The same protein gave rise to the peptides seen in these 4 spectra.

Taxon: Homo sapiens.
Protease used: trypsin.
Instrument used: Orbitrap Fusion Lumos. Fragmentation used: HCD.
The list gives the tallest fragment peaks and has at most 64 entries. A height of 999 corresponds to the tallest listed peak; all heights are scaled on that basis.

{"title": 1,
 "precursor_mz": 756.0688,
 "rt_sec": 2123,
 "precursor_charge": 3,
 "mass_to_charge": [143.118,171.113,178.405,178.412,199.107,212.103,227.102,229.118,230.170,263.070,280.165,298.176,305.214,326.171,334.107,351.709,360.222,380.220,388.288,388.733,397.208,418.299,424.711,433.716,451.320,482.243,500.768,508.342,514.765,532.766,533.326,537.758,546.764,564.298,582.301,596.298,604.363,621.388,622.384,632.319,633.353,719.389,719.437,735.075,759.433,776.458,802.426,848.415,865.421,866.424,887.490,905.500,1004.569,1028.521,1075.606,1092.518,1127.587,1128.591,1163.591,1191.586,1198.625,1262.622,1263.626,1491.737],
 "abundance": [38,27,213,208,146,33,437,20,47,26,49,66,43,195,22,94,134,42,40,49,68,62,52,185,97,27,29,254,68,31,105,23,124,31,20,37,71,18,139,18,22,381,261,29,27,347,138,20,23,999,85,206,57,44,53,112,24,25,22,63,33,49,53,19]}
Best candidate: (+304.21)-LDADM(+15.99)PEVAVEGPNGK(+304.21)
Probability correct: 0.99
Also possible: none found
Peaks accounted for: {"int(VA-CO)": 143.12, "int(VA)": 171.11, "int(PE-CO)": 199.11, "int(PN)": 212.10, "int(PE)": 227.10, "int(EV)": 229.12, "int(DM(+15.99))": 263.07, "whole tag": 305.21, "int(PEV)": 326.17, "int(ADM(+15.99))": 334.11, "y4-NH3²⁺": 351.71, "y4²⁺": 360.22, "y5-NH3²⁺": 380.22, "y5²⁺": 388.73, "int(PEVA)": 397.21, "b1": 418.30, "y1": 451.32, "y2": 508.34, "b2": 533.33, "b3": 604.36, "y3": 622.38, "b4": 719.39, "y4": 719.44, "y5-NH3": 759.43, "y5": 776.46, "b5-CH4SO": 802.43, "b5-H2O": 848.42, "b5": 866.42, "y6-H2O": 887.49, "y6": 905.50, "y7": 1004.57, "b7-CH4SO": 1028.52, "y8": 1075.61, "b7": 1092.52, "b8-CH4SO": 1127.59, "b8-CH4SO isotope": 1128.59, "a8": 1163.59, "b8": 1191.59, "b9-CH4SO": 1198.63, "b9": 1262.62, "b9 isotope": 1263.63}

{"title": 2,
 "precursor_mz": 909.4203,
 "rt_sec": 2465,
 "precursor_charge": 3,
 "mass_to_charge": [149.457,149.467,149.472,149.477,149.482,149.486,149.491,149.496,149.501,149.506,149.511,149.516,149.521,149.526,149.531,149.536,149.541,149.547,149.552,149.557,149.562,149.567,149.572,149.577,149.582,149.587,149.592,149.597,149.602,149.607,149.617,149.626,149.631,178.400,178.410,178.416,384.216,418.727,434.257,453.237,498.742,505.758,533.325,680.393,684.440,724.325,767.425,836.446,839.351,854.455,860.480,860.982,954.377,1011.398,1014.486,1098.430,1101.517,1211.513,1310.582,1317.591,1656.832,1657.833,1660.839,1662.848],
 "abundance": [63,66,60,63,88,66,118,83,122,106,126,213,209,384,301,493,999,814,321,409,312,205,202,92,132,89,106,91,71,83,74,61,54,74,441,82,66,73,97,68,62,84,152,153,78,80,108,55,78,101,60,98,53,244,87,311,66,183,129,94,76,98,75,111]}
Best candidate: (+304.21)-EVFSSC(+57.02)SSEVVLSGDDEEYQR
Probability correct: 0.99
Also possible: none found
Peaks accounted for: {"b1": 434.26, "b2": 533.33, "b3": 680.39, "y5": 724.33, "b4": 767.43, "b5-H2O": 836.45, "y6": 839.35, "b5": 854.46, "y7": 954.38, "y8": 1011.40, "b6": 1014.49, "y9": 1098.43, "b7": 1101.52, "y10": 1211.51, "y11": 1310.58, "b9": 1317.59}

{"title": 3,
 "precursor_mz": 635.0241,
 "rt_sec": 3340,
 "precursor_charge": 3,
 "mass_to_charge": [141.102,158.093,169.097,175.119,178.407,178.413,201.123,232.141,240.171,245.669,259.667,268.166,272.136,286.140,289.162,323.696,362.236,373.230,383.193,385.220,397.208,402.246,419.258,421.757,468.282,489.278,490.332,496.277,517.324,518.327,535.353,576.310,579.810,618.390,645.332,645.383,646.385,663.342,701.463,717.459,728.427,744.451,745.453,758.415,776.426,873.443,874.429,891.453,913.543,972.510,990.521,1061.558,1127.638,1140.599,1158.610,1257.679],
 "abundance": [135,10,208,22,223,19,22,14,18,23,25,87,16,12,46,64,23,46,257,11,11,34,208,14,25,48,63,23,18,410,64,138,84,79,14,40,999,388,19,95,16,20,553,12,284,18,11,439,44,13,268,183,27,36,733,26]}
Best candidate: (+304.21)-GGVQVPAVDISSSLGGR
Probability correct: 0.99
Also possible: none found
Peaks accounted for: {"int(PA-CO)": 141.10, "y1-NH3": 158.09, "int(PA)": 169.10, "y1": 175.12, "int(IS)": 201.12, "y2": 232.14, "int(VPA)": 268.17, "y3-NH3": 272.14, "int(AVD)": 286.14, "y3": 289.16, "b1": 362.24, "int(PAVD)": 383.19, "y4-NH3": 385.22, "y4": 402.25, "b2": 419.26, "y5": 489.28, "a3": 490.33, "int(PAVDI)": 496.28, "b3": 518.33, "y6": 576.31, "y12²⁺": 579.81, "a4": 618.39, "y7-H2O": 645.33, "b4": 646.39, "y7": 663.34, "a5": 717.46, "b5-NH3": 728.43, "b5": 745.45, "y8-H2O": 758.42, "y8": 776.43, "y9-H2O": 873.44, "y9-NH3": 874.43, "y9": 891.45, "b7": 913.54, "y10-H2O": 972.51, "y10": 990.52, "y11": 1061.56, "b9": 1127.64, "y12-H2O": 1140.60, "y12": 1158.61, "y13": 1257.68}

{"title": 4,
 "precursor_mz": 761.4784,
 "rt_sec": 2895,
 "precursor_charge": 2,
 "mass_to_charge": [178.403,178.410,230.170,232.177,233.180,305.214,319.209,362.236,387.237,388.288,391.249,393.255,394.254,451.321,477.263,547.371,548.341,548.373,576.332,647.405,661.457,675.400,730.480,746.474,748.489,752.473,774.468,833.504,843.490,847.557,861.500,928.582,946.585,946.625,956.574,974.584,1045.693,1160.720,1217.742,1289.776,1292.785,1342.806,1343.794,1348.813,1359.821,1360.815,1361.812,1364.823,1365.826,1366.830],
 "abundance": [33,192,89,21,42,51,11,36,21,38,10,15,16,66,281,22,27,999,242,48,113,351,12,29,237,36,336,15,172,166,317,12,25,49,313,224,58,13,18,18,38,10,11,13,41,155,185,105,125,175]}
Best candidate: (+304.21)-GDVVVSLPK(+304.21)
Probability correct: 0.99
Also possible: none found
Peaks accounted for: {"whole tag": 305.21, "b1": 362.24, "y1": 451.32, "b2": 477.26, "a3": 548.34, "y2": 548.37, "b3": 576.33, "a4": 647.41, "y3": 661.46, "b4": 675.40, "y4-H2O": 730.48, "a5": 746.47, "y4": 748.49, "p-H2O²⁺": 752.47, "b5": 774.47, "a6": 833.50, "b6-H2O": 843.49, "y5": 847.56, "b6": 861.50, "a7": 946.59, "y6": 946.63, "b7-H2O": 956.57, "b7": 974.58, "y7": 1045.69, "y8": 1160.72}

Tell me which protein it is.
Neuroblast differentiation-associated protein AHNAK (AHNAK, Q09666).